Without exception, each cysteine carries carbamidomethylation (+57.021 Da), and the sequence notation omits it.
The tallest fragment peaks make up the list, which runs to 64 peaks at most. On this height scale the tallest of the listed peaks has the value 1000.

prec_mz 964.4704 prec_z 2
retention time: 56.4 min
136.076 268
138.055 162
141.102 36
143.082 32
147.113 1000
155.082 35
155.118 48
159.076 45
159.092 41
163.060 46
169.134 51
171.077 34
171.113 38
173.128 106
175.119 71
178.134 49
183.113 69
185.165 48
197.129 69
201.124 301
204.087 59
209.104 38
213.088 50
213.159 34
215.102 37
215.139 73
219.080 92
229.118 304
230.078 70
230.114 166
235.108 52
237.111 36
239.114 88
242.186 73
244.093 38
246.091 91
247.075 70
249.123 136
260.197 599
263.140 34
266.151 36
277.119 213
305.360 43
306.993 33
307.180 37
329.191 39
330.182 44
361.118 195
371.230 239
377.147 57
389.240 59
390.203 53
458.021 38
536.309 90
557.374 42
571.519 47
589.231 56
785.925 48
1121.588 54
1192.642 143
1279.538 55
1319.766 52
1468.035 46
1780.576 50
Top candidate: LDMNDFAHTFSLFEIK (confidence 99%)
Mods: none; Formula: C89H130N20O26S; Theoretical neutral mass: 1926.9186 Da; Error: +4.0 ppm; Explained intensity: 63%; Bonds covered: 8 of 15; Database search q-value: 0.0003
Marked peaks:
- 147.113: y1
- 260.197: y2
- 229.118: b2
- 201.124: a2
- 371.230: y3-H2O
- 277.119: int(FE)
- 361.118: int(DMN)
- 1192.642: y10
- 249.123: int(TF)
- 219.080: int(DM-CO)
- 246.091: int(MN)
- 536.309: y4
- 239.114: int(HT)
- 242.186: y2-H2O
- 247.075: int(DM)
- 230.078: int(ND)
- 389.240: y3
- 377.147: int(NDF)
- 589.231: b5
- 1279.538: b11
- 390.203: int(LFE)
- 235.108: int(FS)
- 209.104: int(AH)

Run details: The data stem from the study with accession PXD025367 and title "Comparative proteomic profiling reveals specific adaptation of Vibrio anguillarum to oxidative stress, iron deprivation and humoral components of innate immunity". Sample species: Vibrio anguillarum. The digestion used trypsin. These are HCD spectra acquired on Q Exactive.